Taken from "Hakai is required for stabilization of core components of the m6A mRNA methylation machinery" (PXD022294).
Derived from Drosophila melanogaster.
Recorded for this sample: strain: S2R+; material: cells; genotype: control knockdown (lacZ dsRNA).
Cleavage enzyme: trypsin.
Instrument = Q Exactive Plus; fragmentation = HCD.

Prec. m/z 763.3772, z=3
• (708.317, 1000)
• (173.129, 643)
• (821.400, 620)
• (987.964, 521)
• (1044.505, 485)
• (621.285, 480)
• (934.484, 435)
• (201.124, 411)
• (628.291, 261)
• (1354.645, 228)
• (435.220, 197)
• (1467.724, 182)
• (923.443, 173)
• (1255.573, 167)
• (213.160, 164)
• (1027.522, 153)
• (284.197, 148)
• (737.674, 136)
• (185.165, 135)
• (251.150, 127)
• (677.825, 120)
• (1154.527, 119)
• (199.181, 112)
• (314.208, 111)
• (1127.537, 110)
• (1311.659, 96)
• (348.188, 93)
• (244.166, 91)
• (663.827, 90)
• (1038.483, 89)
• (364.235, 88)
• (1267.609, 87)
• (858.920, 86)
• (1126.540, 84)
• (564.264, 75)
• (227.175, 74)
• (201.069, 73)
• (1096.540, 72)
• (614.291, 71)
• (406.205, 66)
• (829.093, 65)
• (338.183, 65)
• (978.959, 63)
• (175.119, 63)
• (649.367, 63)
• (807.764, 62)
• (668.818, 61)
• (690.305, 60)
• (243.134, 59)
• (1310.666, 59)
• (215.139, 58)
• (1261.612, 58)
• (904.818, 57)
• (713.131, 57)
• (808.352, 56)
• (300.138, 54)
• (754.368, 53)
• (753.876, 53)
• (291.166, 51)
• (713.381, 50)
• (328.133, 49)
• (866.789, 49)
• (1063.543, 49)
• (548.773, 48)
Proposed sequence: SLIEENRGQC(nem)VLISGESGSGK (firm)
Elemental formula: C94H158N28O36S; Calculated monoisotopic mass: 2287.1114 Da; Precursor mass error: -0.7 ppm; Intensity explained: 76%; Backbone bonds with an ion: 14 of 20; Stretches of unproven order: S1-L2, N6-Q9, S19-K21
Peak annotations:
173.129: a2
185.165: internal-VL-CO
199.181: internal-LI-CO
201.124: b2
213.160: internal-VL
215.139: internal-IE-CO
227.175: internal-LI
243.134: internal-IE
291.166: y3
300.138: internal-C(nem)V-CO
314.208: b3
328.133: internal-C(nem)V
348.188: y4
435.220: y5
564.264: y6
621.285: y7
628.291: b10 2+
668.818: b11-H2O 2+
677.825: b11 2+
690.305: y8-H2O
708.317: y8
821.400: y9
858.920: y16 2+
923.443: y17 2+
934.484: y10
978.959: y18-H2O 2+
987.964: y18 2+
1027.522: b9
1044.505: y19 2+
1255.573: b10
1261.612: y12
1354.645: b11
1467.724: b12